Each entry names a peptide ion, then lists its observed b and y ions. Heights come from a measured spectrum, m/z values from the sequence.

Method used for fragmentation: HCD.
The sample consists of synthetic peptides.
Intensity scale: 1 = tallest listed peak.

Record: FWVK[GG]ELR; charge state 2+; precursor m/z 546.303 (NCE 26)
<pre>
944.531/0.100 [y6]
917.488/0.030 [b6]
804.404/0.030 [b5]
758.452/1.000 [y5]
675.361/0.020 [b4]
659.383/0.490 [y4]
472.769/0.220 [y6(2+)]
433.223/0.050 [b3]
417.246/0.120 [y3]
379.730/0.080 [y5(2+)]
334.155/0.510 [b2]
288.203/0.130 [y2]
175.119/0.100 [y1]
</pre>

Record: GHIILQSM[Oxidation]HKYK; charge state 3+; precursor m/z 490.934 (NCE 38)
<pre>
1050.540/0.050 [y8]
937.456/0.030 [y7]
809.397/0.070 [y6]
749.430/0.020 [b7]
722.365/0.020 [y5]
638.858/0.010 [y10(2+)]
582.316/0.030 [y9(2+)]
575.330/0.090 [y4]
534.340/0.100 [b5]
525.774/0.030 [y8(2+)]
469.232/0.010 [y7(2+)]
438.271/0.070 [y3]
421.256/0.210 [b4]
310.176/0.120 [y2]
308.172/0.420 [b3]
288.169/0.020 [y4(2+)]
195.088/1.000 [b2]
147.113/0.120 [y1]
</pre>

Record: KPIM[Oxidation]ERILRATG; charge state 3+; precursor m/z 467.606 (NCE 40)
<pre>
636.858/1.000 [y11(2+)]
630.393/0.200 [y6]
588.332/0.333 [y10(2+)]
531.790/0.133 [y9(2+)]
517.309/0.200 [y5]
458.272/0.200 [y8(2+)]
404.225/0.067 [y4]
393.751/0.333 [y7(2+)]
177.087/0.133 [y2]
</pre>